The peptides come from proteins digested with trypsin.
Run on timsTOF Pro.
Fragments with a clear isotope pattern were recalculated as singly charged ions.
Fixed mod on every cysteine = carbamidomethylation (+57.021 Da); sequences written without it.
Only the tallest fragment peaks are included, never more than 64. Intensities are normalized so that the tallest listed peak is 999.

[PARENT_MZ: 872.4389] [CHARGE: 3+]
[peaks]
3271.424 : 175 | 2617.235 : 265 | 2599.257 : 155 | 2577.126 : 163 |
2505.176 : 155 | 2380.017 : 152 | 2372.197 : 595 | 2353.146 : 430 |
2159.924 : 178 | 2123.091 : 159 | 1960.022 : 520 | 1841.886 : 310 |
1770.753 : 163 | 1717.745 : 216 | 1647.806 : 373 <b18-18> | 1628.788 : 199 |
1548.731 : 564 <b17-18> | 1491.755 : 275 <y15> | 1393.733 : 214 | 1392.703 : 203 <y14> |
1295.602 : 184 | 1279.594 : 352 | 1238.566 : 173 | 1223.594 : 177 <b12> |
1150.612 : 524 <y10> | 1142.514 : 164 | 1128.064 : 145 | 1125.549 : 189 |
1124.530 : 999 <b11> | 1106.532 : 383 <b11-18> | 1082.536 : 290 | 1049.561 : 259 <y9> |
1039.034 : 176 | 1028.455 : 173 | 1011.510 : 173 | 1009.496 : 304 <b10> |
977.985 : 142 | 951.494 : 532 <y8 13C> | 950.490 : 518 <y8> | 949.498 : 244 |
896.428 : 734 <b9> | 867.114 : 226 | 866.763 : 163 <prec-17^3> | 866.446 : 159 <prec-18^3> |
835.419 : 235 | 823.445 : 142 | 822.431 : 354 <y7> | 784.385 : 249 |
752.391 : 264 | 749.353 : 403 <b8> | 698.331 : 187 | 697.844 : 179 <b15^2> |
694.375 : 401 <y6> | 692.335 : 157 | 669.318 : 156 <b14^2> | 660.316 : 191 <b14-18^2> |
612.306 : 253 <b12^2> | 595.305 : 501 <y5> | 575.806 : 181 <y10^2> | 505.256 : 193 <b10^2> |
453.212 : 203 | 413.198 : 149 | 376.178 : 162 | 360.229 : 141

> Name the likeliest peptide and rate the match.
1. LHGGTPAN[Deamidated]FLDVGGGATVQQVTEAFK (confidence 90%)

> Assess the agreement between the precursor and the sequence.
Theoretical m/z = 872.4415, thus error = -3.0 ppm.

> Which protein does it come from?
Succinate--CoA ligase [ADP-forming] subunit beta, mitochondrial (Sucla2, Q9Z2I9), residues 337 to 362.

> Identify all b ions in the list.
b8, b9, b10, b11, b12, b14 and b15.

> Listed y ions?
y5, y6, y7, y8, y9, y10, y14 and y15.